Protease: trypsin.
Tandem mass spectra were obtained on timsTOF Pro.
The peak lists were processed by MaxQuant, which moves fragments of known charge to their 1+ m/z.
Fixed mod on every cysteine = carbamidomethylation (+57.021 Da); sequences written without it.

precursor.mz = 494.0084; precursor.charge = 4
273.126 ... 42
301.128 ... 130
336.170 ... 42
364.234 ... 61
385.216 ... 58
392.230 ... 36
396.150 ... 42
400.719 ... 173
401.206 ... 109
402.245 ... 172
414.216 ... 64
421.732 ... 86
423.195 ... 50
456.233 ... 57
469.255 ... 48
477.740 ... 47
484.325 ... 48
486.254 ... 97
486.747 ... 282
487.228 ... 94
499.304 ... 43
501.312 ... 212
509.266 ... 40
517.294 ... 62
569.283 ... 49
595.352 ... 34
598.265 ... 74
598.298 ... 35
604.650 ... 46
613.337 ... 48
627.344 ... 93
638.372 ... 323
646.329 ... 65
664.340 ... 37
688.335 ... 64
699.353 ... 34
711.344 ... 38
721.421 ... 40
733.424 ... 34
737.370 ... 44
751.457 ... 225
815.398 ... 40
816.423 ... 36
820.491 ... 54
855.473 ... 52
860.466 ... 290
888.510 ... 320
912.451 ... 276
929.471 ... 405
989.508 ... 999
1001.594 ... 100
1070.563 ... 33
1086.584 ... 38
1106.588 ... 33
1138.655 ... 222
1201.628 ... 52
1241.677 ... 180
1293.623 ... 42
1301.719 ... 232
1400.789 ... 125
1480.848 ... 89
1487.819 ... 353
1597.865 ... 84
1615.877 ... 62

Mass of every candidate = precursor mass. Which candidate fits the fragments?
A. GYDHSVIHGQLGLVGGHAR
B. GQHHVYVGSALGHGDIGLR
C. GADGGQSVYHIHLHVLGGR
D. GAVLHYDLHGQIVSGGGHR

C fits best.

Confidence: 0.99
Assignments:
ion	m/z
y(13)	1487.819
y(6)	638.372
y(8)	888.510
y(11)	1301.719
y(7)	751.457
y(10)	1138.655
y(5)	501.312
y(4)	402.245
y(12)	1400.789
y(9)	1001.594
int(SVYH)	487.228
y(14)-H2O	1597.865
int(YHI)	414.216
y(14)	1615.877
int(IHL)	364.234
y(4)-NH3	385.216